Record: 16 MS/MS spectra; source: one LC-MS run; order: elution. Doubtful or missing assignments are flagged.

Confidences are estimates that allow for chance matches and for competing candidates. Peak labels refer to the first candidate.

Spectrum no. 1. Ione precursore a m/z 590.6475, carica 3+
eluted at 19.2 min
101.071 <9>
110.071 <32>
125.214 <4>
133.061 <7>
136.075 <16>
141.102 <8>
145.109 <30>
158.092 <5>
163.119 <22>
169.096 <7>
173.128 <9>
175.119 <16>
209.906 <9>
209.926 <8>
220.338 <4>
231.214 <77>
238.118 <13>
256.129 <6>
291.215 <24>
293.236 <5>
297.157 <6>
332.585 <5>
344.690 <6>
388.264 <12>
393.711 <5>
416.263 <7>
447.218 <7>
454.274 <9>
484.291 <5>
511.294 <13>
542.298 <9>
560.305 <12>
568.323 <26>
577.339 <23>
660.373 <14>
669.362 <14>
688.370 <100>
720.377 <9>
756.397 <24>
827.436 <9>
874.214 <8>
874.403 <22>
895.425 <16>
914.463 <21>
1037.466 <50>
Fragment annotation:
291.215 y1 +K[iTRAQ4plex]
454.274 y2 +Y
511.294 y3 +G
568.323 y4 +G
669.362 y5 +T
756.397 y6 +S
827.436 y7 +A
914.463 y8 +S
416.263 b3 +[iTRAQ4plex]-IAS
560.305 b5 +SG
688.370 b6 +Q
542.298 b5-18
388.264 a3
660.373 a6
238.118 internal PAS-18
256.129 internal PAS
101.071 immonium Q
136.075 immonium Y
145.109 whole tag
Shortlist:
  [iTRAQ4plex]-IASSGQPASASTGGYK[iTRAQ4plex]	0.99
Mods: an iTRAQ 4-plex tag on the N-terminus and an iTRAQ 4-plex tag on K16 | Error: +0.4 ppm | Precursor neutral mass: 1768.921 Da

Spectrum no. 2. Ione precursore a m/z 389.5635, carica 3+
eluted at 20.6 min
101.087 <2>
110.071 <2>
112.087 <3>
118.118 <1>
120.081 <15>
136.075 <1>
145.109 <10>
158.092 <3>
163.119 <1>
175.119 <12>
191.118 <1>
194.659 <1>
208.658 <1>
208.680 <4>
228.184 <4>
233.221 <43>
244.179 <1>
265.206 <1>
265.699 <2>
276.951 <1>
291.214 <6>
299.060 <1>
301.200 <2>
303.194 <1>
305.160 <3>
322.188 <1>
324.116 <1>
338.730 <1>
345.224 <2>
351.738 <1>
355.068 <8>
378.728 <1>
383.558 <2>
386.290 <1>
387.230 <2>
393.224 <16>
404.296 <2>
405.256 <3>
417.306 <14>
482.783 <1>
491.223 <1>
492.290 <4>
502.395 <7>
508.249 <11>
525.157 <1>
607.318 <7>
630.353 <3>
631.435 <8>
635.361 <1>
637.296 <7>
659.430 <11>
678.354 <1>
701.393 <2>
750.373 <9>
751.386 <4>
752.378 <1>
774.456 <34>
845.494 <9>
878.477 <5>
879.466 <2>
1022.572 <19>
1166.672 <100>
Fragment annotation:
175.119 y1 +R
322.188 y2 +F
393.224 y3 +A
508.249 y4 +D
637.296 y5 +E
750.373 y6 +L
417.306 b1 +[iTRAQ4plex]-K[iTRAQ4plex]
265.699 b2^2 +L
659.430 b3 +E
774.456 b4 +D
845.494 b5 +A
158.092 y1-17
305.160 y2-17
491.223 y4-17
378.728 b4-18^2
502.395 a2
631.435 a3
383.558 precursor-18^3
1166.672 precursor
112.087 immonium R-17
120.081 immonium F
145.109 whole tag
Shortlist:
  [iTRAQ4plex]-K[iTRAQ4plex]LEDAFR	0.99
Mods: an iTRAQ 4-plex tag on the N-terminus and an iTRAQ 4-plex tag on K1 | Error: -1.0 ppm | Precursor neutral mass: 1165.669 Da

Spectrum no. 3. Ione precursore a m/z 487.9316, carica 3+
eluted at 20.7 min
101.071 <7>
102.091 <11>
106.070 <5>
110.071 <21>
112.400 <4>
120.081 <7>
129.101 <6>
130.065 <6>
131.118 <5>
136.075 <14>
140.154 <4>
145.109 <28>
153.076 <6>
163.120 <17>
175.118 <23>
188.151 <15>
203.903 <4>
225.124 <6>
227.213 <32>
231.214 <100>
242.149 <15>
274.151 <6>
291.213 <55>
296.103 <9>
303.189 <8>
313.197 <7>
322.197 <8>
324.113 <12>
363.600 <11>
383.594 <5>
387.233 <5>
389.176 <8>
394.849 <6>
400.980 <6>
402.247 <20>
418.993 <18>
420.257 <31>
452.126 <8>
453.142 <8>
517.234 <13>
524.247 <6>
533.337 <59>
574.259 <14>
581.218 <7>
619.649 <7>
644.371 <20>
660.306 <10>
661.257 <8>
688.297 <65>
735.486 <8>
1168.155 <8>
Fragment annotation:
291.213 y1 +K[iTRAQ4plex]
420.257 y2 +E
533.337 y3 +I
274.151 b1 +[iTRAQ4plex]-E
389.176 b2 +D
517.234 b3 +Q
574.259 b4 +G
688.297 b5 +N
402.247 y2-18
644.371 y4-17
322.197 y4-18^2
660.306 a5
101.071 immonium Q
145.109 whole tag
Shortlist:
  [iTRAQ4plex]-EDQGNIQIEK[iTRAQ4plex]	0.99
Mods: an iTRAQ 4-plex tag on the N-terminus and an iTRAQ 4-plex tag on K10 | Error: +1.0 ppm | Precursor neutral mass: 1460.773 Da

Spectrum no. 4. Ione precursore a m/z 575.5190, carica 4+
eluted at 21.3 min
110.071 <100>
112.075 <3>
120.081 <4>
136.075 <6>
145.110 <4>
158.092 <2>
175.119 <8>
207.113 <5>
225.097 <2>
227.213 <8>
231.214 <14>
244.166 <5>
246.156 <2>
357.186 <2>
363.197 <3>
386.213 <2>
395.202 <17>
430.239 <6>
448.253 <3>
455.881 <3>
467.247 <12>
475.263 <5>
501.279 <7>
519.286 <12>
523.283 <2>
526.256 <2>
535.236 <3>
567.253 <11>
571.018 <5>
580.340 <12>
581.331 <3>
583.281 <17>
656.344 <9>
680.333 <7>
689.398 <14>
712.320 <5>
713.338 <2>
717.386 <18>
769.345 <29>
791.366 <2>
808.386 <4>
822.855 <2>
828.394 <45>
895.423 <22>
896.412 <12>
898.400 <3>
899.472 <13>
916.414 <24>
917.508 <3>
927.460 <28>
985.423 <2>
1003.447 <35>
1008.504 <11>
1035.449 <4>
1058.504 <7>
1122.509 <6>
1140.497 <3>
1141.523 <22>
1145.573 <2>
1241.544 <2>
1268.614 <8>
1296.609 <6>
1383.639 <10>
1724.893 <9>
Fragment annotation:
175.119 y1 +R
363.197 y3 +ST
526.256 y4 +Y
583.281 y5 +G
712.320 y6 +E
769.345 y7 +G
916.414 y8 +F
1003.447 y9 +S
1140.497 y10 +H
1241.544 y11 +T
246.156 b1 +[iTRAQ4plex]-T
448.253 b3 +TT
519.286 b4 +A
656.344 b5 +H
357.186 b6^2 +G
828.394 b7 +D
927.460 b8 +V
1058.504 b9 +M
1296.609 b11 +TH
1383.639 b12 +S
158.092 y1-17
898.400 y8-18
985.423 y9-18
430.239 b3-18
501.279 b4-18
1141.523 b10-18
899.472 a8
1268.614 a11
571.018 precursor-18^4
225.097 internal HS
110.071 immonium H
120.081 immonium F
136.075 immonium Y
145.110 whole tag
Shortlist:
  [iTRAQ4plex]-TTTAHGDVMTHSFGEGYSTR	0.99
Mods: an iTRAQ 4-plex tag on the N-terminus | Error: +0.5 ppm | Precursor neutral mass: 2298.047 Da
Further peaks fit a co-eluting peptide: [iTRAQ4plex]-NHAIHISQIGDGYR [z=3] - y3 395.202, b3 467.247, y5 567.253, y6 680.333, b5 717.386, y8 895.423, b7 917.508, y9 1008.504, y10 1145.573

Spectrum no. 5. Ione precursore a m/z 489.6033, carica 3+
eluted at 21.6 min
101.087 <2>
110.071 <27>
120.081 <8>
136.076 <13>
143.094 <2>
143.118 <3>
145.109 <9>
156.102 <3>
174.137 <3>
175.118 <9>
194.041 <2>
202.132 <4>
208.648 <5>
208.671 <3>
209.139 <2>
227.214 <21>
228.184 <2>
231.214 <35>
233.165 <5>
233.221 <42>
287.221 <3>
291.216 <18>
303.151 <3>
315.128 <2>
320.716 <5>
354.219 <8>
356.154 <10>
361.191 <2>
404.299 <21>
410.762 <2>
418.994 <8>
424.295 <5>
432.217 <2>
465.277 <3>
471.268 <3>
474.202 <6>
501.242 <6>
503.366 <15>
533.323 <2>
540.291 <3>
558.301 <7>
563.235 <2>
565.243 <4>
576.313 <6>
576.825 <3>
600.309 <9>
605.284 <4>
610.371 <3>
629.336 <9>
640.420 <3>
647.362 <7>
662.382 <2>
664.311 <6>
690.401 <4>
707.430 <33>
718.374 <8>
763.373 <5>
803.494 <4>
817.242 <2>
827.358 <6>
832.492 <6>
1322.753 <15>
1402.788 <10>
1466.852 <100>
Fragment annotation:
291.216 y1 +K[iTRAQ4plex]
404.299 y2 +L
503.366 y3 +V
640.420 y4 +H
320.716 y4^2
803.494 y5 +Y
565.243 b4
664.311 b5 +V
827.358 b6 +Y
501.242 b4-64
600.309 b5-64
763.373 b6-64
110.071 immonium H
136.076 immonium Y
145.109 whole tag
Shortlist:
  [iTRAQ4plex]-M[Oxidation]GSEVYHVLK[iTRAQ4plex]	0.99
Mods: an iTRAQ 4-plex tag on the N-terminus, oxidation on M1 and an iTRAQ 4-plex tag on K10 | Error: +2.6 ppm | Precursor neutral mass: 1465.788 Da

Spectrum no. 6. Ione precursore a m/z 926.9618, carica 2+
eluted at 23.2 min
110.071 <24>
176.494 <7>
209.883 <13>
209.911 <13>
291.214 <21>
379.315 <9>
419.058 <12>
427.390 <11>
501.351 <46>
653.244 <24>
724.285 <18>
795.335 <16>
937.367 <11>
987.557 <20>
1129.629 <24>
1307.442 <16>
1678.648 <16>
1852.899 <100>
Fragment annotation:
291.214 y1 +K[iTRAQ4plex]
501.351 y3 +PL
987.557 y8
1129.629 y10 +AA
653.244 b6
724.285 b7 +A
1852.899 precursor
110.071 immonium H
Shortlist:
  [Acetyl]-ASEGEHAAAAGEQTPLK[iTRAQ4plex]	0.90
Mods: acetylation on the N-terminus and an iTRAQ 4-plex tag on K17 | Error: +0.3 ppm | Precursor neutral mass: 1851.909 Da

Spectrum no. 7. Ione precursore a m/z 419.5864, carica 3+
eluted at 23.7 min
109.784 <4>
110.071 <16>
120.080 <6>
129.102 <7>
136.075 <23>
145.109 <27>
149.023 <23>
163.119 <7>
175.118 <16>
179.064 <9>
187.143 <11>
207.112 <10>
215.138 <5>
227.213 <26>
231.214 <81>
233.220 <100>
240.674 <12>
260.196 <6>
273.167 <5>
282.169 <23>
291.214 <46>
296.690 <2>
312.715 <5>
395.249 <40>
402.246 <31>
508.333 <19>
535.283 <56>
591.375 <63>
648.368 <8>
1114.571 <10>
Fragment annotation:
291.214 y1 +K[iTRAQ4plex]
535.283 y3 +DE
648.368 y4 +L
282.169 b1 +[iTRAQ4plex]-H
395.249 b2 +L
508.333 b3 +L
402.246 y2-18
591.375 b4-18
187.143 internal LT-28
215.138 internal LT
110.071 immonium H
145.109 whole tag
Shortlist:
  [iTRAQ4plex]-HLLTLDEK[iTRAQ4plex]	0.99
Mods: an iTRAQ 4-plex tag on the N-terminus and an iTRAQ 4-plex tag on K8 | Error: -0.5 ppm | Precursor neutral mass: 1255.737 Da

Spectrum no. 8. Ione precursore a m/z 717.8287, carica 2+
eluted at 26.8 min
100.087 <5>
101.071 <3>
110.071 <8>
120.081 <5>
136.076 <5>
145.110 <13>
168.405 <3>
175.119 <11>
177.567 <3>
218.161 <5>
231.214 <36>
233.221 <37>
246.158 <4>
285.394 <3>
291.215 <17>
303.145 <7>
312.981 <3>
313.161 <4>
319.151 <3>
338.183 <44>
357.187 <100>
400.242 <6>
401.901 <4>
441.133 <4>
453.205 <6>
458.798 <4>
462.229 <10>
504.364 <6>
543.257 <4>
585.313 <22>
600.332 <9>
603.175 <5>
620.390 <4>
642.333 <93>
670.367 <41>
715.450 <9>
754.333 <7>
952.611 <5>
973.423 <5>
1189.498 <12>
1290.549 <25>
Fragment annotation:
175.119 y1 +R
338.183 y2 +Y
453.205 y3 +D
973.423 y7
1189.498 y9 +SE
246.158 b1 +[iTRAQ4plex]-T
462.229 b3 +SE
754.333 b5 +YE
218.161 a1
136.076 immonium Y
145.110 whole tag
Shortlist:
  [iTRAQ4plex]-TSEYELDDYR	0.99
Mods: an iTRAQ 4-plex tag on the N-terminus | Error: -0.3 ppm | Precursor neutral mass: 1433.643 Da

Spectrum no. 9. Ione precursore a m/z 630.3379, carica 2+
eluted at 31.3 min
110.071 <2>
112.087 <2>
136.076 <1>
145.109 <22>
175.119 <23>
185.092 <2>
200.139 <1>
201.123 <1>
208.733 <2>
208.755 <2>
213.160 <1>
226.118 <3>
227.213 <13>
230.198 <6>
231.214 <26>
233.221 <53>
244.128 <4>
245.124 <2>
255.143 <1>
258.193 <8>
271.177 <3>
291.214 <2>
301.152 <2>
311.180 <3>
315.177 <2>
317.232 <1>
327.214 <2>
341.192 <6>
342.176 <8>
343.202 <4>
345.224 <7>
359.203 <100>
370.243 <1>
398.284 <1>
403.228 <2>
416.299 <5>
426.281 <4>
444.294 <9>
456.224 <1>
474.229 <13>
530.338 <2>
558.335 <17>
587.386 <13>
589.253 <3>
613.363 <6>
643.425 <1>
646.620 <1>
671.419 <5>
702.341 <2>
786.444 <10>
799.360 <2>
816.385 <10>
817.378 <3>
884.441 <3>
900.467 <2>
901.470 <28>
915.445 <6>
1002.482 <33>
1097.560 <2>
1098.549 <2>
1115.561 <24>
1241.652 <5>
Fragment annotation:
175.119 y1 +R
359.203 y3 +PS
474.229 y4 +D
589.253 y5 +D
702.341 y6 +I
816.385 y7 +N
915.445 y8 +V
1002.482 y9 +S
258.193 b1 +[iTRAQ4plex]-L
345.224 b2 +S
444.294 b3 +V
558.335 b4 +N
671.419 b5 +I
786.444 b6 +D
901.470 b7 +D
245.124 y2-17
341.192 y3-18
342.176 y3-17
799.360 y7-17
327.214 b2-18
426.281 b3-18
884.441 b7-17
230.198 a1
317.232 a2
416.299 a3
530.338 a4
643.425 a5
185.092 internal PS
301.152 internal SVN
112.087 immonium R-17
145.109 whole tag
Shortlist:
  [iTRAQ4plex]-LSVNIDDPSR	0.99
Mods: an iTRAQ 4-plex tag on the N-terminus | Error: -2.1 ppm | Precursor neutral mass: 1258.661 Da

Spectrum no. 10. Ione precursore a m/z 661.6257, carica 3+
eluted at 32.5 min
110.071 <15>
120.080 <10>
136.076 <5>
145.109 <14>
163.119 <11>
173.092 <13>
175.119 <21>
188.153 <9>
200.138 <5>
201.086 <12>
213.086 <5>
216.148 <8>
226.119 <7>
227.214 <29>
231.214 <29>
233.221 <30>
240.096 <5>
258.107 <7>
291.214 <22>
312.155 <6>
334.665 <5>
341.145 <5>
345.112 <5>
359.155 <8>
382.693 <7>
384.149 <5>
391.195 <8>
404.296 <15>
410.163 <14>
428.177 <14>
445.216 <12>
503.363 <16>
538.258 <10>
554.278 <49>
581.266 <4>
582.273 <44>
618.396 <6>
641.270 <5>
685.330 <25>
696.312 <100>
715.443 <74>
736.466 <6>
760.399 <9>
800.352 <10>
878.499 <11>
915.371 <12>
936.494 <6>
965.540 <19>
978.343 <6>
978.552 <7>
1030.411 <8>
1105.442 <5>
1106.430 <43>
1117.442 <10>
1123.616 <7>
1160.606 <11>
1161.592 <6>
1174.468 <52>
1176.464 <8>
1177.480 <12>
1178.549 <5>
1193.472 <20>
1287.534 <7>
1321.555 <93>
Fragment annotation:
175.119 y1 +R
391.195 y3 +TD
538.258 y4 +F
685.330 y5 +F
800.352 y6 +D
915.371 y7 +D
1030.411 y8 +D
1117.442 y9 +S
1174.468 y10 +G
1287.534 y11 +L
445.216 b3 +[iTRAQ4plex]-DQG
582.273 b4 +H
696.312 b5 +N
641.270 b11-17^2
554.278 a4
110.071 immonium H
120.080 immonium F
145.109 whole tag
Shortlist:
  [iTRAQ4plex]-DQGHNLGSDDDFFTDR	0.99
Mods: an iTRAQ 4-plex tag on the N-terminus | Error: +1.4 ppm | Precursor neutral mass: 1981.855 Da

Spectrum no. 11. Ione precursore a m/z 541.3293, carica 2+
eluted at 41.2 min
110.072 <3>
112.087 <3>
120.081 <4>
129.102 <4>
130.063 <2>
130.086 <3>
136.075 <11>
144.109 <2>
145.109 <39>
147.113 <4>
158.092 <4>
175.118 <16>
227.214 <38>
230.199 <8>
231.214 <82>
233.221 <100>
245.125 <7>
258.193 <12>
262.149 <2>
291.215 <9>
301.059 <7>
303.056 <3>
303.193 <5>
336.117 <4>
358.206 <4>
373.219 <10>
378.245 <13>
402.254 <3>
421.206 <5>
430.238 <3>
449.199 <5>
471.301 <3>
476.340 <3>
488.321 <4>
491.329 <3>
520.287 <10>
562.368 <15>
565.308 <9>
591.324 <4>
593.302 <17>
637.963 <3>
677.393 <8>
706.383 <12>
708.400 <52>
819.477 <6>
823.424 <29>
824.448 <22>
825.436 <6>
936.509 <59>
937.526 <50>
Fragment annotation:
291.215 y1 +K[iTRAQ4plex]
378.245 y2 +S
491.329 y3 +L
562.368 y4 +A
677.393 y5 +D
258.193 b1 +[iTRAQ4plex]-L
520.287 b3 +FD
591.324 b4 +A
230.199 a1
120.081 immonium F
145.109 whole tag
Shortlist:
  [iTRAQ4plex]-LFDALSK[iTRAQ4plex]	0.45
  [iTRAQ4plex]-LFDAISK[iTRAQ4plex]	0.45
Precursor neutral mass: 1080.644 Da
Further peaks fit a co-eluting peptide: [iTRAQ4plex]-LDGYLLSR [z=2] - y1 175.118, y2 262.149, b2 373.219, b3 430.238, y4 488.321, b4 593.302, b5 706.383, y6 708.400, y7 823.424

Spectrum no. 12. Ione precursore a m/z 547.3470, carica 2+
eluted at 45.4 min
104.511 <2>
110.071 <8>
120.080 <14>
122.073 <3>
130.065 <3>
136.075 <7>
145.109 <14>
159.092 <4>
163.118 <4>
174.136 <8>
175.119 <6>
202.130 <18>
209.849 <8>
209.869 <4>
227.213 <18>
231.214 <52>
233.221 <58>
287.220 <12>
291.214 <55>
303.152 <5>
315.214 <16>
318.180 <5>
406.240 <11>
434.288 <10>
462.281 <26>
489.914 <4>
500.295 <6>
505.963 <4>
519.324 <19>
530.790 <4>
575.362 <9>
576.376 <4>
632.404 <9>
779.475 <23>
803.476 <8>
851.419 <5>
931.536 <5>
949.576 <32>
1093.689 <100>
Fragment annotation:
291.214 y1 +K[iTRAQ4plex]
406.240 y2 +D
519.324 y3 +L
632.404 y4 +L
779.475 y5 +F
202.130 b1 +[iTRAQ4plex]-G
315.214 b2 +L
462.281 b3 +F
575.362 b4 +L
803.476 b6 +LD
174.136 a1
287.220 a2
434.288 a3
120.080 immonium F
145.109 whole tag
Shortlist:
  [iTRAQ4plex]-GLFLLDK[iTRAQ4plex]	0.95
Mods: an iTRAQ 4-plex tag on the N-terminus and an iTRAQ 4-plex tag on K7 | Error: +0.7 ppm | Precursor neutral mass: 1092.679 Da

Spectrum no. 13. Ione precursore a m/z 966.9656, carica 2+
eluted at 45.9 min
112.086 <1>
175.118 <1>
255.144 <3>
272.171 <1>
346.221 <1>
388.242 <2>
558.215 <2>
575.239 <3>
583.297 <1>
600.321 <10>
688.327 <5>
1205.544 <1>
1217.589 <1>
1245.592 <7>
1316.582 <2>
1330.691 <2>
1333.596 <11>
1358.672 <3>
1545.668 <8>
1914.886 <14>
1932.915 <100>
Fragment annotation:
175.118 y1 +R
272.171 y2 +P
575.239 y5 +PGC[Methylthio]
688.327 y6 +L
1205.544 y11
1333.596 y12 +Q
1545.668 y14 +PD
388.242 b2 +[iTRAQ4plex]-SR
600.321 b4 +PD
1245.592 b10
1358.672 b11 +L
255.144 y2-17
558.215 y5-17
1316.582 y12-17
583.297 b4-17
1330.691 a11
1932.915 precursor
112.086 immonium R-17
Shortlist:
  [iTRAQ4plex]-SRPDQSGLMELPGC[Methylthio]PR	0.90
Mods: an iTRAQ 4-plex tag on the N-terminus and methylthio (MMTS) blocking on C14 | Error: +1.5 ppm | Precursor neutral mass: 1931.917 Da

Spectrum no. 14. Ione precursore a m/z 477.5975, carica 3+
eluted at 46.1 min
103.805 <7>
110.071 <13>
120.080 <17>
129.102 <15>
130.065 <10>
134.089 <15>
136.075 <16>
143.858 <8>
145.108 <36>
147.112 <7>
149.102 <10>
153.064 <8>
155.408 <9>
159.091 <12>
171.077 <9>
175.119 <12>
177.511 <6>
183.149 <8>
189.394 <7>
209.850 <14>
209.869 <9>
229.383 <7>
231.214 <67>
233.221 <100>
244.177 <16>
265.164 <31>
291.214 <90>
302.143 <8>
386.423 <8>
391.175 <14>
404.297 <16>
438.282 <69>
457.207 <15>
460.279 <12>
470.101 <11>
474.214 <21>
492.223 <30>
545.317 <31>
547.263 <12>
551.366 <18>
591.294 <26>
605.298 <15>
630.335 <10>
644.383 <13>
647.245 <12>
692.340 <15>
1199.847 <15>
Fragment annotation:
291.214 y1 +K[iTRAQ4plex]
438.282 y2 +F
551.366 y3 +L
391.175 b2 +[iTRAQ4plex]-MD
492.223 b3 +T
591.294 b4 +V
692.340 b5 +T
474.214 b3-18
120.080 immonium F
145.108 whole tag
Shortlist:
  [iTRAQ4plex]-MDTVTSTLFK[iTRAQ4plex]	0.99
Mods: an iTRAQ 4-plex tag on the N-terminus and an iTRAQ 4-plex tag on K10 | Error: -1.7 ppm | Precursor neutral mass: 1429.771 Da

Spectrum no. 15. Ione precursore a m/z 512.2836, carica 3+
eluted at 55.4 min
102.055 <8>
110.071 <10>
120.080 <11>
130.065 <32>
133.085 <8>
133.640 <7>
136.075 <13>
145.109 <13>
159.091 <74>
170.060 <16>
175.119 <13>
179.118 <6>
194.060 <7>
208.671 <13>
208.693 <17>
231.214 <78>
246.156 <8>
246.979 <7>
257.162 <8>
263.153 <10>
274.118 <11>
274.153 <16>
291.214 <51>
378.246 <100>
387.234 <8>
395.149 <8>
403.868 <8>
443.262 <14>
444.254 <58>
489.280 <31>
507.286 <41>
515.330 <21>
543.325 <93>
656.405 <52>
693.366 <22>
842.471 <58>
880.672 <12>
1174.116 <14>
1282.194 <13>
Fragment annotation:
291.214 y1 +K[iTRAQ4plex]
378.246 y2 +S
507.286 y3 +E
693.366 y4 +W
274.153 b1 +[iTRAQ4plex]-E
387.234 b2 +L
444.254 b3 +G
543.325 b4 +V
656.405 b5 +L
842.471 b7 +AD
489.280 y3-18
246.156 a1
515.330 a4
102.055 immonium E
159.091 immonium W
145.109 whole tag
Shortlist:
  [iTRAQ4plex]-ELGVLADWESK[iTRAQ4plex]	0.99
Mods: an iTRAQ 4-plex tag on the N-terminus and an iTRAQ 4-plex tag on K11 | Error: +0.5 ppm | Organism: Triticum turgidum | Precursor neutral mass: 1533.829 Da

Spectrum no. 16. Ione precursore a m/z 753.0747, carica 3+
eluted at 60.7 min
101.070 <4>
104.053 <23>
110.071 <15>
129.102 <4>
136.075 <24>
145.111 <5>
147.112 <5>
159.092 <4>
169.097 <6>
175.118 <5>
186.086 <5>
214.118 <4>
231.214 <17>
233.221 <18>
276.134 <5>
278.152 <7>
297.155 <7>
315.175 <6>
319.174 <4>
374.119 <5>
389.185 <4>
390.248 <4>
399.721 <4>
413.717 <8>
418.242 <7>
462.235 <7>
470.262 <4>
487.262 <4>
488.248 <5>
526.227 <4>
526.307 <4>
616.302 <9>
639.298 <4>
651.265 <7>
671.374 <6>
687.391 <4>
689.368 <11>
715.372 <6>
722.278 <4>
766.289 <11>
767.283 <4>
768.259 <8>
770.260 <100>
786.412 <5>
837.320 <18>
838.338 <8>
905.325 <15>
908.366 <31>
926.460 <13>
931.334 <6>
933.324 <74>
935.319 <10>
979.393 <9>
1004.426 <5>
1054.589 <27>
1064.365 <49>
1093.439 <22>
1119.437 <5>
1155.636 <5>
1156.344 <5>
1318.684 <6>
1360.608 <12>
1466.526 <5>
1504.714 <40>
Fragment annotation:
175.118 y1 +R
1054.589 y10
1155.636 y11 +T
1318.684 y12 +Y
526.307 b4
689.368 b5 +Y
413.717 b6^2 +H
470.262 b7^2 +L
671.374 b5-18
110.071 immonium H
136.075 immonium Y
Shortlist:
  [iTRAQ4plex]-VAPNYHLYTPAEVEAVIAR	0.90
Mods: an iTRAQ 4-plex tag on the N-terminus | Error: -0.1 ppm | Precursor neutral mass: 2256.202 Da

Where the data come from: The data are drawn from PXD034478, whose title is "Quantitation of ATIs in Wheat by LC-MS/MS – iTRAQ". Species in the dataset: Triticum aestivum and Triticum turgidum subsp. durum. Amylase/trypsin inhibitors (ATIs) were silenced in common wheat (Bobwhite, by RNAi) and durum wheat (Svevo, by CRISPR-Cas9 editing), and controls and silenced lines were compared by several LC-MS/MS quantitation approaches. In this iTRAQ dataset each durum or common wheat repetition combined the control cultivar (two channels) and one silenced line (two channels) in a 4-plex, fractionated into 12 high-pH fractions. The peptides result from digestion with trypsin. The measurements were made on Q Exactive HF.